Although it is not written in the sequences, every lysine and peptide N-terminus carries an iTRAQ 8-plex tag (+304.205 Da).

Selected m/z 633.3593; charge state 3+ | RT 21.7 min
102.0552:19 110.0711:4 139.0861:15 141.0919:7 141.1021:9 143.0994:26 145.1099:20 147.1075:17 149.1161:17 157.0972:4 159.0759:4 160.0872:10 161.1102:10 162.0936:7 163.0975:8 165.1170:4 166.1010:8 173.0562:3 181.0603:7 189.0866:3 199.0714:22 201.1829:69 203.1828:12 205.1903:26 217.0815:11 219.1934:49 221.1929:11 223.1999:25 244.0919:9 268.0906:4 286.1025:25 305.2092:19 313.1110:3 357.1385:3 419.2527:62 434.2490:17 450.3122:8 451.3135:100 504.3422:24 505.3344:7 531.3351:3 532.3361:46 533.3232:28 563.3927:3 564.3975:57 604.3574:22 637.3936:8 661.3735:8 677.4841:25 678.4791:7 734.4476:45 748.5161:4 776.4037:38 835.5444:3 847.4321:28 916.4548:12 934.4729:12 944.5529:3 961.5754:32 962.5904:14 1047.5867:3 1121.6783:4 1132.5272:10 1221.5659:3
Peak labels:
451.3135 y1 +K
564.3975 y2 +L
677.4841 y3 +L
748.5161 y4 +A
835.5444 y5 +S
434.2490 b1 +E
533.3232 b2 +V
604.3574 b3 +A
661.3735 b4 +G
776.4037 b5 +D
847.4321 b6 +A
934.4729 b7 +S
1221.5659 b10 +ESA
916.4548 b7-H2O
1132.5272 b9-H2O
505.3344 a2
244.0919 internal-AGD
102.0552 imm(E)
305.2092 intact tag
Best candidate: EVAGDASESALLK (0.99)
Modifications: only the fixed ones; Elemental formula: C68[13C]14H140N20[15N]2O28; Calculated mass: 1897.0618 Da; Error: -3.0 ppm; Intensity explained: 37%; Backbone bonds with an ion: 12 of 12; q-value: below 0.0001

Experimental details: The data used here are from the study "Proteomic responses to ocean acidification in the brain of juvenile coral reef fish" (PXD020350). This sample is of Acanthochromis polyacanthus origin. Experimental condition: material: whole brain; time: juvenile, 5 weeks old; extract: protein, tryptic peptides, SCX fractionated; mixed channels: control and elevated CO2 (short-term, long-term, inter-generational) for sensitive and tolerant parental phenotypes. Proteins were proteolysed with trypsin. Measured on Q Exactive HF.